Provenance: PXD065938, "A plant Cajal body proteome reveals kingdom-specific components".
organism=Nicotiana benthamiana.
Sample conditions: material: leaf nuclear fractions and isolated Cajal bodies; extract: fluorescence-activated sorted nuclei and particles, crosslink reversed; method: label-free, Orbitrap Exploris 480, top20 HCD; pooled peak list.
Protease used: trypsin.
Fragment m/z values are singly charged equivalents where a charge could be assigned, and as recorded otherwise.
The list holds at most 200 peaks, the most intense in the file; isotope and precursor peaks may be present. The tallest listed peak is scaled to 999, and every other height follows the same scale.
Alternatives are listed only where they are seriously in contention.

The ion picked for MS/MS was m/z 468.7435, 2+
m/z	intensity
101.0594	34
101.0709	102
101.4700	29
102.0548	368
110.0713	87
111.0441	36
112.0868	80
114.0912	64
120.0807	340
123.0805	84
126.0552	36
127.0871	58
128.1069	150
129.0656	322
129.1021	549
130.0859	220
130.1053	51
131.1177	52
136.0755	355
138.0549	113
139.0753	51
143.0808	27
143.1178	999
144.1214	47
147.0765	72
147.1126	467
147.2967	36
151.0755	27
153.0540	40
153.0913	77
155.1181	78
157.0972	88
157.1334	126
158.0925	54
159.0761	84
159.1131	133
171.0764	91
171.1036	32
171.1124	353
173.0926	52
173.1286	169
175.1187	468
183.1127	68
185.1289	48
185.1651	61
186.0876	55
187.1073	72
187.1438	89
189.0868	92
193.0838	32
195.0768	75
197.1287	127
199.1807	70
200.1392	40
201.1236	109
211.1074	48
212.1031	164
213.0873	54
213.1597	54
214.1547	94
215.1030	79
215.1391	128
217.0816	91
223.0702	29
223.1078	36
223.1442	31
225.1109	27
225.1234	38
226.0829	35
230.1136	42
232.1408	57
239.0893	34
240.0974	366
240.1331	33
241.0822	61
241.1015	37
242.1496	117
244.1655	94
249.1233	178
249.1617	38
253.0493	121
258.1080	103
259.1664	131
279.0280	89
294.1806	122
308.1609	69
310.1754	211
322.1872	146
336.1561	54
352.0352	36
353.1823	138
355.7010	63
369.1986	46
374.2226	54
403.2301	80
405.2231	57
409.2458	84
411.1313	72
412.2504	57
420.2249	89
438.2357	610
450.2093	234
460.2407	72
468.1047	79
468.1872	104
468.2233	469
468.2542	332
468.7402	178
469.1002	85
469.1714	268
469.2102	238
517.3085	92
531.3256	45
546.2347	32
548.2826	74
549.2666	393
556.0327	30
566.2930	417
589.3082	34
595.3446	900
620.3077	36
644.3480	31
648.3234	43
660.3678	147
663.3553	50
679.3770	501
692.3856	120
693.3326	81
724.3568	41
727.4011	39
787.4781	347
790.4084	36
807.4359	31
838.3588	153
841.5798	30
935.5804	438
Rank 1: EQLQGSFK
Estimated probability: 99%
Mods: none
Calculated mass: 935.4712 Da
Matched intensity: 29%
Bond coverage: 6 of 7
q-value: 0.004
Precursor neutral mass: 935.472 Da
Explained peaks: 101.0709 = imm Q, 102.0548 = a1, 120.0807 = imm F, 129.1021 = y1-H2O, 130.0859 = y1-NH3, 130.1053 = y1-H2O iso1, 147.1126 = y1, 211.1074 = y4-NH3++, 230.1136 = a2, 240.0974 = b2-H2O, 241.0822 = b2-NH3, 241.1015 = b2-H2O iso1, 258.1080 = b2, 294.1806 = y2, 353.1823 = b3-H2O, 420.2249 = y4-H2O, 438.2357 = y4, 468.7402 = precursor++, 548.2826 = y5-H2O, 549.2666 = y5-NH3, 566.2930 = y5, 679.3770 = y6, 790.4084 = y7-NH3, 807.4359 = y7